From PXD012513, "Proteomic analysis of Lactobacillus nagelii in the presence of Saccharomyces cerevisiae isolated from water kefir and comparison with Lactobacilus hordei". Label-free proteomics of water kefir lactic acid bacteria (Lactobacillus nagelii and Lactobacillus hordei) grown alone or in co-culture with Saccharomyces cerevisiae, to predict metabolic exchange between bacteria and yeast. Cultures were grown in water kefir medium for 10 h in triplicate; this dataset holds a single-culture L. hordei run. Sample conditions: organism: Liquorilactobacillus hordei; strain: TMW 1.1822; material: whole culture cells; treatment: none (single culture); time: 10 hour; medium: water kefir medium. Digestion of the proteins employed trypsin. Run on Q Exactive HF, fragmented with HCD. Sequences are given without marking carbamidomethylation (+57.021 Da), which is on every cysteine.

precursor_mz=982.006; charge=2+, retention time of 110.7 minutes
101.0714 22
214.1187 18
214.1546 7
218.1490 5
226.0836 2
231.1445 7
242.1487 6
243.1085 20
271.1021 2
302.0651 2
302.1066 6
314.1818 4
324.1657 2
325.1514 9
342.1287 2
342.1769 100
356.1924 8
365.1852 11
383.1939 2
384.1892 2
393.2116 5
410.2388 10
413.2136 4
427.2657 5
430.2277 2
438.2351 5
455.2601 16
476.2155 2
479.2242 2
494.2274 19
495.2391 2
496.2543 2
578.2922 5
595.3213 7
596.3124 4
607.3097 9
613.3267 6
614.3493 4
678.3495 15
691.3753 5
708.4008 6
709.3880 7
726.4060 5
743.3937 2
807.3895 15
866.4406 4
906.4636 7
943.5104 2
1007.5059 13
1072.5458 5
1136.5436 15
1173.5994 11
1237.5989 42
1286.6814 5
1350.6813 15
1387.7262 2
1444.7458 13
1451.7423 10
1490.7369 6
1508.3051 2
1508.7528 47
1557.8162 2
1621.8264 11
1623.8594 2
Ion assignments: 218.15 [y2 +AK]; 365.19 [y3 +M(+15.99)]; 494.23 [y4 +E]; 607.31 [y5 +I]; 678.35 [y6 +A]; 807.39 [y7 +E]; 906.46 [y8 +V]; 1007.51 [y9 +T]; 1136.54 [y10 +E]; 1237.60 [y11 +T]; 1350.68 [y12 +L]; 1451.74 [y13 +T]; 1508.75 [y14 +G]; 1621.83 [y15 +I]; 214.12 [b2 +VN]; 342.18 [b3 +Q]; 455.26 [b4 +I]; 613.33 [b6 +GT]; 726.41 [b7 +L]; 430.23 [y4-CH4SO]; 476.22 [y4-H2O]; 614.35 [y6-CH4SO]; 743.39 [y7-CH4SO]; 943.51 [y9-CH4SO]; 1072.55 [y10-CH4SO]; 1173.60 [y11-CH4SO]; 1286.68 [y12-CH4SO]; 1387.73 [y13-CH4SO]; 1444.75 [y14-CH4SO]; 1490.74 [y14-H2O]; 866.44 [y16-H2O(2+)]; 324.17 [b3-H2O]; 325.15 [b3-NH3]; 438.24 [b4-NH3]; 595.32 [b6-H2O]; 708.40 [b7-H2O]; 709.39 [b7-NH3]; 314.18 [a3]; 427.27 [a4]; 214.15 [internal QI-CO]; 242.15 [internal QI]; 243.11 [internal NQ]; 356.19 [internal NQI]; 413.21 [internal NQIG]; 101.07 [Q immonium]
Rank 1: VNQIGTLTETVEAIEM(+15.99)AK - 0.99
Modified residues: oxidation on M16; Share of listed intensity explained: 89%; Bond coverage: 15 of 17; Stretches of unproven order: V1-N2, A17-K18